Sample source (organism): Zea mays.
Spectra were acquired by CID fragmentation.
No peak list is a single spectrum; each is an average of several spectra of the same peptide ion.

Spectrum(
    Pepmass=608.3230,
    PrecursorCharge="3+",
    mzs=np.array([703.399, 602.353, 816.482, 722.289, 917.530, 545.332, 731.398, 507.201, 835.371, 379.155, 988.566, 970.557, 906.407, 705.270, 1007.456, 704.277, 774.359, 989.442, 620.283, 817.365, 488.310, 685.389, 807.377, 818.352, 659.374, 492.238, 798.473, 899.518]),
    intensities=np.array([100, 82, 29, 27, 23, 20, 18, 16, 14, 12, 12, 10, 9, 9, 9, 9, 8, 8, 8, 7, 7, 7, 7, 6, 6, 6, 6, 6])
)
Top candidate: SQYLDDIATLTGGTVIR
Confidence: 0.99
Mods: none | Elemental formula: C79H131N21O28 | Explained intensity: 90% | Bond coverage: 10 of 16
Annotation:
703.399 y7+
602.353 y6+
816.482 y8+
722.289 b6+
917.530 y9+
545.332 y5+
507.201 int YLDD
835.371 b7+
379.155 b3+
988.566 y10+
970.557 y10-H2O+
906.407 b8+
1007.456 b9+
704.277 b6-H2O+
989.442 b9-H2O+
817.365 b7-H2O+
488.310 y4+
685.389 y7-H2O+
807.377 a7+
818.352 b7-NH3+
492.238 b4+
798.473 y8-H2O+
899.518 y9-H2O+